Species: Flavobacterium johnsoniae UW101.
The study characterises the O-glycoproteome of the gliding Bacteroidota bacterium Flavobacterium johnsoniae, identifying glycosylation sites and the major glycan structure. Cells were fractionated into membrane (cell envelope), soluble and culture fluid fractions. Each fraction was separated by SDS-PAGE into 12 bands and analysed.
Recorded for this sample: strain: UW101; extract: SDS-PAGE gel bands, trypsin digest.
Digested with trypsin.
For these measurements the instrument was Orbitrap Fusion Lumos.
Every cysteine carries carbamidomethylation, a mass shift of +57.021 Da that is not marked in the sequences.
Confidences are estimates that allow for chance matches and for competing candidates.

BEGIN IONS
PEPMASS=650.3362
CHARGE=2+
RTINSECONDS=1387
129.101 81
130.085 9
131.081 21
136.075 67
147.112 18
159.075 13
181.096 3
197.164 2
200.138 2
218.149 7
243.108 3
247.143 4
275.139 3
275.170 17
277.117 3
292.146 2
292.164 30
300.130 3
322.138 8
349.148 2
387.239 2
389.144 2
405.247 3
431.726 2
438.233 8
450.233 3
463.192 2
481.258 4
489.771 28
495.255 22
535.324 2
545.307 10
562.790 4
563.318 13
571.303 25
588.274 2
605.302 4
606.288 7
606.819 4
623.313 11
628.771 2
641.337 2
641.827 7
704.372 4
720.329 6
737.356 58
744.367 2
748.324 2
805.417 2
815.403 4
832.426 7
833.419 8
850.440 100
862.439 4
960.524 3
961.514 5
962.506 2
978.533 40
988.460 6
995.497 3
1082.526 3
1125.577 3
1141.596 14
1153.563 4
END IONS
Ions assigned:
850.440,y8
129.101,y1-H2O
136.075,imm. Y
737.356,y7
978.533,y9
292.164,int. YK
489.771,y9^2+
571.303,y10^2+
495.255,y5
131.081,a2
147.112,y1
275.170,y3
1141.596,y10
563.318,b5
159.075,b2
623.313,y6
545.307,b5-H2O
130.085,y1-NH3
438.233,y4
833.419,y8-NH3
322.138,b3
641.827,precursor-NH3^2+
606.288,y6-NH3
218.149,y2
720.329,y7-NH3
961.514,y9-NH3
481.258,y9-NH3^2+
606.819,y11^2+
1153.563,b11
862.439,b8
562.790,y10-NH3^2+
450.233,b4
405.247,int. YKL
1082.526,b10
300.130,int. NQG
243.108,int. NQ
431.726,b8^2+
463.192,int. NQGY
805.417,b7
535.324,a5
641.337,precursor-H2O^2+
349.148,int. QGY
200.138,y2-H2O
Call: SAYKLNQGYGAK (0.99)
PTMs: none
Chemical formula: C58H90N16O18
Calculated mass: 1298.6619 Da
Error: -3.1 ppm
Bonds covered: 11 of 11
Protein match: Glycerol-3-phosphate dehydrogenase (Fjoh_0762, A5FLX1)
Position in protein: 291-302
Taxon: Flavobacterium johnsoniae